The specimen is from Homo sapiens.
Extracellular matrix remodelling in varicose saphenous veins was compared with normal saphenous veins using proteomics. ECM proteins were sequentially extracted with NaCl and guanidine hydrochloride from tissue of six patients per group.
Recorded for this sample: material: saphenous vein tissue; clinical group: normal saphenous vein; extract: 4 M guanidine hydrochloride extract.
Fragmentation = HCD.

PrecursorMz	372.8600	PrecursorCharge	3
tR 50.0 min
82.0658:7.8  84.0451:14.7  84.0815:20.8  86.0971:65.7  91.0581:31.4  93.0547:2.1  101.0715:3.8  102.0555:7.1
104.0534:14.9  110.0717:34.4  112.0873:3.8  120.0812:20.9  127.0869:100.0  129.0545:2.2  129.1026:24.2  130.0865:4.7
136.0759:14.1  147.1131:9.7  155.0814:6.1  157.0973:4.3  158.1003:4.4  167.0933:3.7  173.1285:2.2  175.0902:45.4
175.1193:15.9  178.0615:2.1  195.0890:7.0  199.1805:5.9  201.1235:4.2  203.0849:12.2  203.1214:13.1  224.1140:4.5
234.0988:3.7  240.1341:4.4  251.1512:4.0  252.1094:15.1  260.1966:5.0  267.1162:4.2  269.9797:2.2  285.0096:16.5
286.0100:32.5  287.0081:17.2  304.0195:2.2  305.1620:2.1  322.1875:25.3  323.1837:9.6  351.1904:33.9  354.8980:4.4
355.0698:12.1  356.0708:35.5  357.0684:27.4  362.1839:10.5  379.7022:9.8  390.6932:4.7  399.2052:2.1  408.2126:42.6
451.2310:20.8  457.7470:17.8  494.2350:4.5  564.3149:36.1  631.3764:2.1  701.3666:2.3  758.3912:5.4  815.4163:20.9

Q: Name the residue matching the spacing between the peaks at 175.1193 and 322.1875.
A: gap=147.0682; residue=phenylalanine (F); residue mass=147.0684

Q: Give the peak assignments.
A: 175.1193 = y1 +R | 322.1875 = y2 +F | 451.2310 = y3 +E | 564.3149 = y4 +L | 351.1904 = y5++ +H | 758.3912 = y6 +G | 379.7022 = y6++ | 815.4163 = y7 +G | 408.2126 = y7++ | 457.7470 = y8++ +V | 203.0849 = b2 +AM | 305.1620 = y2-NH3 | 399.2052 = y7-H2O++ | 175.0902 = a2 | 129.1026 = VG-CO internal | 157.0973 = VG internal | 167.0933 = GH-CO internal | 195.0890 = GH internal | 251.1512 = HL internal | 252.1094 = GGH internal | 84.0451 = imm E-H2O | 86.0971 = imm L/I | 102.0555 = imm E | 104.0534 = imm M | 110.0717 = imm H | 112.0873 = imm R-NH3 | 120.0812 = imm F

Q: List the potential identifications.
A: AMVGGHLEFR (secure, 99%)

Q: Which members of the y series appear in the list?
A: y1, y2, y3, y4, y5, y6, y7 and y8.

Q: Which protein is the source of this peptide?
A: Basement membrane-specific heparan sulfate proteoglycan core protein (HSPG2, P98160), residues 3983 to 3992.